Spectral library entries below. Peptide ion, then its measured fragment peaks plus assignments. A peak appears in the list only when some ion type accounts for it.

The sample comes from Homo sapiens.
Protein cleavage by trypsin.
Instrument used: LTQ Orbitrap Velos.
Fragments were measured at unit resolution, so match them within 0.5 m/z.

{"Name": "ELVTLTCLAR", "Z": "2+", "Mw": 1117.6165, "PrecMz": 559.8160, "mz": [174.94, 214.99, 224.97, 228.96, 243.00, 246.00, 324.07, 342.10, 359.12, 389.08, 425.15, 426.08, 438.65, 443.16, 462.16, 463.09, 528.21, 538.23, 539.15, 545.21, 546.15, 550.72, 563.19, 639.28, 640.23, 657.32, 676.30, 677.21, 742.26, 777.33, 778.32, 855.37, 856.38, 873.36, 876.40, 877.34, 926.43, 944.43], "ab": [0.113, 0.083, 0.034, 0.036, 0.190, 0.276, 0.218, 0.245, 0.193, 0.069, 0.272, 0.054, 0.154, 0.068, 0.780, 0.159, 0.055, 0.951, 0.172, 0.047, 0.123, 0.976, 0.067, 0.469, 0.088, 0.118, 0.519, 0.137, 0.059, 1.000, 0.315, 0.278, 0.092, 0.080, 0.405, 0.167, 0.227, 0.083], "annotation": ["y1", "a2", "b2-H2O", "y2-NH3", "b2", "y2", "b3-H2O", "b3", "y3", "y7^2", "b4-H2O", "b4-H2O 13C", "y8^2", "b4", "y4", "y4 13C", "a5", "b5-H2O", "b5-H2O 13C", "y5-H2O", "y5-NH3", "p-H2O^2", "y5", "b6-H2O", "b6-H2O 13C", "b6", "y6", "y6 13C", "b7-H2O", "y7", "y7 13C", "b8-H2O", "b8-H2O 13C", "b8", "y8", "y8 13C", "b9-H2O", "b9"]}
ID confidence: 99%

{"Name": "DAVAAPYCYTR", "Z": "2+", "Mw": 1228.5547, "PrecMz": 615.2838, "mz": [186.98, 276.10, 286.05, 329.10, 339.14, 357.13, 357.94, 400.22, 410.19, 428.19, 522.23, 606.28, 802.34, 803.25, 873.36, 874.26, 944.41, 945.35, 1043.44, 1055.40], "ab": [0.023, 0.011, 0.166, 0.036, 0.013, 0.143, 0.013, 0.059, 0.044, 0.525, 0.139, 0.054, 1.000, 0.133, 0.386, 0.039, 0.580, 0.075, 0.023, 0.010], "annotation": ["b2", "y2", "b3", "a4", "b4-H2O", "b4", "b4 13C", "a5", "b5-H2O", "b5", "y9^2", "p-H2O^2", "y6", "y6 13C", "y7", "y7 13C", "y8", "y8 13C", "y9", "b10"]}
ID confidence: 99%